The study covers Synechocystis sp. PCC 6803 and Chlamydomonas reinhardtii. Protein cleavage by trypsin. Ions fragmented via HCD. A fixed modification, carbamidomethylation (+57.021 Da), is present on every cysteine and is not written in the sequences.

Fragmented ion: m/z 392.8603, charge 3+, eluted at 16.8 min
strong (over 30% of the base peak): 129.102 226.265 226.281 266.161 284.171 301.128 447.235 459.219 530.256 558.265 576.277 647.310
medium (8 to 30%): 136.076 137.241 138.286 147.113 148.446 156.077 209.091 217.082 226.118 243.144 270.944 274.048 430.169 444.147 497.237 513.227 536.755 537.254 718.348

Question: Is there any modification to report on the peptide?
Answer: Modifications to report: none.

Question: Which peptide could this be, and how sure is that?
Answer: NKTDAAEYHK (prob. 0.99)

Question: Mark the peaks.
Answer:
129.102: y1-H2O
136.076: immonium Y
147.113: y1
217.082: int TD
226.118: b2-NH3
243.144: b2
266.161: y2-H2O
284.171: y2
301.128: int YH
430.169: int EYH
447.235: y3
459.219: b4
513.227: b5-NH3
530.256: b5
558.265: y4-H2O
576.277: y4
647.310: y5
718.348: y6

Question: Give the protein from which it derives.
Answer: 40S ribosomal protein S6 (CHLRE_09g400650v5, A8J1G8, Chlamydomonas reinhardtii), residues 206 to 215.

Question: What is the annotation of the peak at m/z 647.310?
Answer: The peak at m/z 647.310 comes from y5, that is, the last 5 residues (AEYHK), charge 1+.

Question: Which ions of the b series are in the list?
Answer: b2, b4 and b5.